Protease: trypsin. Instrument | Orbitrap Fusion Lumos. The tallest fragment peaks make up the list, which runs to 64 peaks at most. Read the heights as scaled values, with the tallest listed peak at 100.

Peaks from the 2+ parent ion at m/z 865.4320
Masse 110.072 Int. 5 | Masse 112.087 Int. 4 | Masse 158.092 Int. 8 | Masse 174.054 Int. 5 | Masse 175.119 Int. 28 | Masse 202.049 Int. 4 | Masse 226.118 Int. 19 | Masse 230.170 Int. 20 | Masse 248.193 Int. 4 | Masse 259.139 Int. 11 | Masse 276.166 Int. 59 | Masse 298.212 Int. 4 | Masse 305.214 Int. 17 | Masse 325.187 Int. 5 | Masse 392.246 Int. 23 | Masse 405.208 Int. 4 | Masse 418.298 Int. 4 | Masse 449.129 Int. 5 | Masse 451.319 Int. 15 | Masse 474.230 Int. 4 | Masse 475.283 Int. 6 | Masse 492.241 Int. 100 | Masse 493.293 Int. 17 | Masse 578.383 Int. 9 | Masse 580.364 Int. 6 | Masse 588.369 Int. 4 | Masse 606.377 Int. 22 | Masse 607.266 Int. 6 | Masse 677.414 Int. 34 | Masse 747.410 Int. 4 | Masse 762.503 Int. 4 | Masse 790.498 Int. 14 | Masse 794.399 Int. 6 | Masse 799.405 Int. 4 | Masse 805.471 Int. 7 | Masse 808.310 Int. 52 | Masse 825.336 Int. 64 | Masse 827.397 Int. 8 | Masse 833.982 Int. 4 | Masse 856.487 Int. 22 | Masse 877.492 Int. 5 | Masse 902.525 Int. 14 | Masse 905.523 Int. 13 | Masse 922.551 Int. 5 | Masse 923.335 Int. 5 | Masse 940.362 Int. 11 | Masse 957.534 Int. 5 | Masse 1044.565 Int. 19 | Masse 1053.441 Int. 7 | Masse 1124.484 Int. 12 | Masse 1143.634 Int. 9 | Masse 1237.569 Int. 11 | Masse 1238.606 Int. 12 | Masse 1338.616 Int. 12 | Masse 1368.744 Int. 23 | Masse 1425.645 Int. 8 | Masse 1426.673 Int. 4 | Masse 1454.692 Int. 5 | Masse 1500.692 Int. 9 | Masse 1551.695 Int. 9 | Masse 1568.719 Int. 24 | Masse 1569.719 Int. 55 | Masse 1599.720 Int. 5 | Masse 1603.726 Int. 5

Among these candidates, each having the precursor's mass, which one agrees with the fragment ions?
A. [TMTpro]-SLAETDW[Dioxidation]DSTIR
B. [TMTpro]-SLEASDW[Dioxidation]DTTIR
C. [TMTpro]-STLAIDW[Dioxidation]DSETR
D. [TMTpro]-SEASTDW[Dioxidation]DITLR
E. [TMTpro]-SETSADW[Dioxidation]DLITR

C. Per candidate, the matched b and y ions number 3 for A, 3 for B, 18 for C, 3 for D and 5 for E.

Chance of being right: 0.90
Ions assigned: Imm-R-NH3 112.087, y1-NH3 158.092, y1 175.119, y2-NH3 259.139, y2 276.166, internal LAI 298.212, whole tag 305.214, b1 392.246, y3 405.208, internal DW[Dioxidation]D 449.129, y4-H2O 474.230, b2-H2O 475.283, y4 492.241, b2 493.293, a3 578.383, b3-H2O 588.369, b3 606.377, y5 607.266, b4 677.414, a5 762.503, b5 790.498, y6-NH3 808.310, y6 825.336, b6 905.523, y7-NH3 923.335, y7 940.362, y8 1053.441, y9 1124.484, y10 1237.569, y11 1338.616, b10 1454.692